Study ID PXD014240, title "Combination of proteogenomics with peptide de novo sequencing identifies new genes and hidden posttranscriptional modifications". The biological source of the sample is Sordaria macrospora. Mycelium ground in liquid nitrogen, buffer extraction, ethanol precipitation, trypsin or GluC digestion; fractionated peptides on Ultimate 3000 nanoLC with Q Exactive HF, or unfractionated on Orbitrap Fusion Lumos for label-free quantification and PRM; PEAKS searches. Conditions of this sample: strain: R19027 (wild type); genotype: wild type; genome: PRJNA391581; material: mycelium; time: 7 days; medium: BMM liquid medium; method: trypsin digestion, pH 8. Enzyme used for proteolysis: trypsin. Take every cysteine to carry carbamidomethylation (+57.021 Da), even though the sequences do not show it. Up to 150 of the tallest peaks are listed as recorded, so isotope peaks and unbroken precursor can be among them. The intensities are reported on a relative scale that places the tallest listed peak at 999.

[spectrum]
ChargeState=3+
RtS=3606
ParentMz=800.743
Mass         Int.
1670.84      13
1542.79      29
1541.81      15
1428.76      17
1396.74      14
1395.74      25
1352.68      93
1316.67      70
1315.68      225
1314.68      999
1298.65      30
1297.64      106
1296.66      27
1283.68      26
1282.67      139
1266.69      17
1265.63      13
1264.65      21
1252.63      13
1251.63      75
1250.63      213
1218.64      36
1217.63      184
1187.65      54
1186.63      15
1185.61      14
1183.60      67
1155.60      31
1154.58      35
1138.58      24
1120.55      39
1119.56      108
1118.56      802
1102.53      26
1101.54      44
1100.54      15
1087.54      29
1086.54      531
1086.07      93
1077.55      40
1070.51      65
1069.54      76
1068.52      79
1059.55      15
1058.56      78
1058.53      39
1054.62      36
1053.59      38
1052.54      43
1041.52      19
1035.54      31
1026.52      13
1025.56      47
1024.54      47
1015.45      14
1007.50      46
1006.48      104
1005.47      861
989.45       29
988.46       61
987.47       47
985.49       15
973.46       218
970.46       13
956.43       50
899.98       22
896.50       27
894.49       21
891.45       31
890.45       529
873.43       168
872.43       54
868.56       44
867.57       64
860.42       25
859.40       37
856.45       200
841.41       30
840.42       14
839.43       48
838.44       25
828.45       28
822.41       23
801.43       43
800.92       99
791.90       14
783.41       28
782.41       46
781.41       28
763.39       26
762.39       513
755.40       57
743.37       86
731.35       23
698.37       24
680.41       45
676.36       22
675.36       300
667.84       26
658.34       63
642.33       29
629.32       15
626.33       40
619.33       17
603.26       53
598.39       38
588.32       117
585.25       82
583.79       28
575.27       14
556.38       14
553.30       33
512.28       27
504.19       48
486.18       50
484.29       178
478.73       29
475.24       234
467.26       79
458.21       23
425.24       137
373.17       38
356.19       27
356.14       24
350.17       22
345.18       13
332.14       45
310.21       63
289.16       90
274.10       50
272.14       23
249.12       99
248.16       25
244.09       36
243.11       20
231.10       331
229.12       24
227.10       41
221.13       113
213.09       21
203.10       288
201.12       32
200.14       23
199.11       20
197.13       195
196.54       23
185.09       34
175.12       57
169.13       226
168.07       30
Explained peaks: y1 +R 175.12, y2 +N 289.16, y3 +W 475.24, y4 +L 588.32, y5 +S 675.36, y6 +S 762.39, y7 +Q 890.45, y8 +D 1005.47, y9 +I 1118.56, y10 +V 1217.63, y11 +P 1314.68, y13 +NL 1541.81, b2 +TE 231.10, b3 +T 332.14, b5 +GD 504.19, b6 +V 603.26, b7 +K 731.35, b8 +Q 859.40, b9 +N 973.46, b10 +L 1086.54, b11 +P 1183.60, b12 +V 1282.67, b13 +I 1395.74, y2-NH3 272.14, y3-NH3 458.21, y7-H2O 872.43, y7-NH3 873.43, y8-H2O 987.47, y8-NH3 988.46, y9-H2O 1100.54, y9-NH3 1101.54, y11-H2O 1296.66, y11-NH3 1297.64, y18-NH3^2+ 1026.52, b2-H2O 213.09, b5-H2O 486.18, b6-H2O 585.25, b8-H2O 841.41, b9-NH3 956.43, b9-NH3^2+ 478.73, b10-H2O 1068.52, b11-NH3^2+ 583.79, b12-H2O 1264.65, b12-NH3 1265.63, a2 203.10, a11 1155.60, internal-PV-CO 169.13, internal-PV 197.13, internal-SL 201.12, internal-ID 229.12, internal-QN 243.11, internal-DQ 244.09, internal-TGD 274.10, internal-LPV 310.21, internal-QNL 356.19, internal-TGDV 373.17, internal-PVID 425.24, internal-KQNL 484.29, internal-PVIDQ 553.30, y5 M+1 676.36, y6 M+1 763.39, y7 M+1 891.45, y8 M+1 1006.48, b10 M+1 1087.54, y9 M+1 1119.56, y10 M+1 1218.64, b12 M+1 1283.68, y11-NH3 M+1 1298.65, y11 M+1 1315.68, b13 M+1 1396.74
Best match: TETGDVKQNLPVIDQSSLWNR
Posterior probability: 99%
Formula: C103H166N30O36; Explained intensity: 73%; Bonds covered: 18 of 20; Neutral mass: 2399.207 Da; Termini: one end was not made by the enzyme; Residues the ladder does not order: T1-E2, G4-D5